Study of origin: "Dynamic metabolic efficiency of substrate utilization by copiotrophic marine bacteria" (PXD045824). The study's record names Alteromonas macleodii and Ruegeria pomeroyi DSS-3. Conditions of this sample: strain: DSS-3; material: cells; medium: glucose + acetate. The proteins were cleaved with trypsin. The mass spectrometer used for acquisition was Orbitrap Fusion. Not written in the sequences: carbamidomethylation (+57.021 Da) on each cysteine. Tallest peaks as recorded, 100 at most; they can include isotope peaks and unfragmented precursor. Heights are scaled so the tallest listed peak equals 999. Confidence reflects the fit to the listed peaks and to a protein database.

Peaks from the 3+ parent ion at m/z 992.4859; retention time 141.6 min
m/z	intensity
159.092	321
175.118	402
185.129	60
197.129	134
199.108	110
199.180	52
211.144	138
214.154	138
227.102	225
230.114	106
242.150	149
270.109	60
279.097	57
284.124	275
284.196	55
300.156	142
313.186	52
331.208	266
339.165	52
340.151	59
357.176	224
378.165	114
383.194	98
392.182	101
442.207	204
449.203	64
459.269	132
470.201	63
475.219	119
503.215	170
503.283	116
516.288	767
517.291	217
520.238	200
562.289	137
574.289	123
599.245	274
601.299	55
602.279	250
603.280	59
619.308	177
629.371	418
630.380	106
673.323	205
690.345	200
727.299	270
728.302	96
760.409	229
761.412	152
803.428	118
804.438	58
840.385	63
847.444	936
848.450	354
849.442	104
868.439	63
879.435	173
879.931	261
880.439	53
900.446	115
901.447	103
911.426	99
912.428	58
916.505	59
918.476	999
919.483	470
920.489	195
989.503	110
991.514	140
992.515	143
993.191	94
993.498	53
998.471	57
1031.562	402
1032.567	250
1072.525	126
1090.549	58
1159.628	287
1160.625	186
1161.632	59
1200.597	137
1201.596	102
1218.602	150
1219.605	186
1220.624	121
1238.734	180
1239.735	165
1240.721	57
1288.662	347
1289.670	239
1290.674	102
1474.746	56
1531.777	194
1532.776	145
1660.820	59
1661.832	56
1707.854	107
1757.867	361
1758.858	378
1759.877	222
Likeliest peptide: QLDYVALDATQPEGWEQLASMLGQGVR, probability 0.99
Formula: C130H203N35O43S | Calculated mass: 2974.4495 Da | Explained intensity: 83% | Cleavages seen: 23 of 26 | From protein: Glucose-6-phosphate 1-dehydrogenase (zwf-1, Q5LRS7) | Protein positions: 87-113 | Neutral mass: 2974.436 Da | Stretches of unproven order: Q1-L2, D8-A9, G25-V26
Ions assigned:
- W immonium, 159.092
- y1, 175.118
- int. AL, 185.129
- int. PE-CO, 199.108
- a2, 214.154
- int. PE, 227.102
- int. TQ, 230.114
- b2, 242.150
- int. DY, 279.097
- int. PEG, 284.124
- int. VAL, 284.196
- int. ALD, 300.156
- int. QLA, 313.186
- y3, 331.208
- b3-H2O, 339.165
- b3-NH3, 340.151
- b3, 357.176
- int. DYV, 378.165
- int. LDY, 392.182
- int. DYVA, 449.203
- y4, 459.269
- int. PEGW, 470.201
- b4-NH3, 503.215
- y5, 516.288
- y5 M+1, 517.291
- b4, 520.238
- int. PEGWE, 599.245
- b5-H2O, 601.299
- b5-NH3, 602.279
- b5-NH3 M+1, 603.280
- b5, 619.308
- y6, 629.371
- y6 M+1, 630.380
- b6-NH3, 673.323
- b6, 690.345
- int. PEGWEQ, 727.299
- int. PEGWEQ M+1, 728.302
- y7, 760.409
- y7 M+1, 761.412
- b7, 803.428
- b7 M+1, 804.438
- y8, 847.444
- y8 M+1, 848.450
- y16²⁺, 879.435
- y16²⁺ M+1, 879.931
- y16²⁺ M+2, 880.439
- b8-H2O, 900.446
- b8-H2O M+1, 901.447
- y9, 918.476
- y9 M+1, 919.483
- y9 M+2, 920.489
- b9, 989.503
- y10, 1031.562
- y10 M+1, 1032.567
- b10-H2O, 1072.525
- b10, 1090.549
- y11, 1159.628
- y11 M+1, 1160.625
- y11 M+2, 1161.632
- b11-H2O, 1200.597
- b11-H2O M+1, 1201.596
- b11, 1218.602
- y23-H2O²⁺, 1219.605
- y12, 1288.662
- y12 M+1, 1289.670
- y12 M+2, 1290.674
- y13, 1474.746
- y14, 1531.777
- y14 M+1, 1532.776
- y15, 1660.820
- y15 M+1, 1661.832
- y16, 1757.867
- y16 M+1, 1758.858